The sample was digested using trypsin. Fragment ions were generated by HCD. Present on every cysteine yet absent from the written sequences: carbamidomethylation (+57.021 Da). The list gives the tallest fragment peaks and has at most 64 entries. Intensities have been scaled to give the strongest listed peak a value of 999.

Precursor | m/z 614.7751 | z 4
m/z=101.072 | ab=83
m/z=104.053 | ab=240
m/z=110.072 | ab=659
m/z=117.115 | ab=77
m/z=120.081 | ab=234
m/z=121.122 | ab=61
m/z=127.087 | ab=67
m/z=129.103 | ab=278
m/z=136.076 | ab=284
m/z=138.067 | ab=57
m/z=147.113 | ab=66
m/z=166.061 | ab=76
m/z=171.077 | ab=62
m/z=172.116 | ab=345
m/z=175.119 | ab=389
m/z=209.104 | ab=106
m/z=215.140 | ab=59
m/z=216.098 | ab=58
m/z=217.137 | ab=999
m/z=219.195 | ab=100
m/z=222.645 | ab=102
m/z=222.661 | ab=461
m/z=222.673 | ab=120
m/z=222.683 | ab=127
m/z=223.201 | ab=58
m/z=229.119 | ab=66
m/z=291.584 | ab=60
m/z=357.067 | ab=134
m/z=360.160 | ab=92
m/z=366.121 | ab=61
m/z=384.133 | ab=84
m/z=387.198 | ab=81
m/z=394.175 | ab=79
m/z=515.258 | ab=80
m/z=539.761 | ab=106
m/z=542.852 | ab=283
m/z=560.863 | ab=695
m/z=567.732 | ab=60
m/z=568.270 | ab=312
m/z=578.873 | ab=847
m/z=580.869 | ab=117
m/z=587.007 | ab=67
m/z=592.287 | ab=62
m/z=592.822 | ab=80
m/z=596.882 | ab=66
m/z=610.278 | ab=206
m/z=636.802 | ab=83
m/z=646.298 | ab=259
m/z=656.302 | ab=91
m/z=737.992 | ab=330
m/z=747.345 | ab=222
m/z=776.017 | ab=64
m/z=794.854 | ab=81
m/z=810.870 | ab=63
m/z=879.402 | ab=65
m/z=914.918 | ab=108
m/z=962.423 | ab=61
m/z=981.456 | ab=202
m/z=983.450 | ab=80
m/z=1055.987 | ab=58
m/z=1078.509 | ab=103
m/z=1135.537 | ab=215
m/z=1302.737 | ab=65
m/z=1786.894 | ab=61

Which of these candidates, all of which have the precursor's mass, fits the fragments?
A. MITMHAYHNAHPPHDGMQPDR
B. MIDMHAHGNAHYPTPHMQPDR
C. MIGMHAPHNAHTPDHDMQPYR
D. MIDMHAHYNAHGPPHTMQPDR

D, namely MIDMHAHYNAHGPPHTMQPDR.

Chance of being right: 0.99
Fragment annotation:
| m/z | ion |
|---|---|
| 217.14 | a2 |
| 110.07 | imm(H) |
| 175.12 | y1 |
| 737.99 | y19+++ |
| 568.27 | y10++ |
| 136.08 | imm(Y) |
| 646.30 | y5 |
| 104.05 | imm(M) |
| 747.35 | y6 |
| 1135.54 | y10 |
| 610.28 | y16+++ |
| 981.46 | y8 |
| 914.92 | y16++ |
| 209.10 | internal HA |
| 539.76 | y9++ |
| 1078.51 | y9 |
| 360.16 | b3 |
| 384.13 | internal DMH |
| 101.07 | imm(Q) |
| 636.80 | y11++ |
| 387.20 | y3 |
| 515.26 | y4 |
| 983.45 | y17++ |
| 229.12 | internal ID |
| 879.40 | y15++ |
| 810.87 | y14++ |
| 962.42 | b17-H2O++ |